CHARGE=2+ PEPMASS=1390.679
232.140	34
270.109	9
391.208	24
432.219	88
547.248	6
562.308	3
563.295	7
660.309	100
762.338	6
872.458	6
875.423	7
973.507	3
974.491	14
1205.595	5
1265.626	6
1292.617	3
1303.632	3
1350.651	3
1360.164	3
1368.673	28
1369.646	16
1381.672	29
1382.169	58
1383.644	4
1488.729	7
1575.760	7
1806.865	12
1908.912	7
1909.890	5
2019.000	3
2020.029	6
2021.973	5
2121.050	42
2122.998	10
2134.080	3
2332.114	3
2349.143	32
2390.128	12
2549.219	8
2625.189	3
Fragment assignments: 232.140 y2+, 432.219 y4+, 547.248 y5+, 762.338 y7+, 875.423 y8+, 974.491 y9+, 1488.729 y14+, 1575.760 y15+, 1908.912 y18+, 2021.973 y19+, 2121.050 y20+, 2390.128 y23+, 391.208 b3+, 660.309 b6+, 872.458 b8+, 973.507 b9+, 1205.595 b11+, 1292.617 b12+, 1806.865 b17+, 2019.000 b19+, 2349.143 b22+, 2549.219 b24+, 2332.114 b22-NH3+, 1381.672 precursor-H2O++, 1382.169 precursor-NH3++, 270.109 internal PGD
Suggested sequence: AYRPGDVLTTMSGQTVEVLNTDAEGR, probability 0.99
Chemical formula: C116H190N34O43S
Bond coverage: 13 of 25
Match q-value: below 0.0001
Observed mass: 2779.343 Da

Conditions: Organism: Salmonella enterica subsp. enterica serovar Cerro. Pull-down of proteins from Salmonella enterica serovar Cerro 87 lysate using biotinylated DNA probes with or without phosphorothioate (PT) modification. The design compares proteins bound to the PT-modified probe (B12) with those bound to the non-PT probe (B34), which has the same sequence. Experimental condition: strain: Cerro 87; material: cell lysate pull-down; medium: LB; treatment: PT-modified DNA probe B12 pull-down. The sample was digested using trypsin. These spectra were measured on Q Exactive.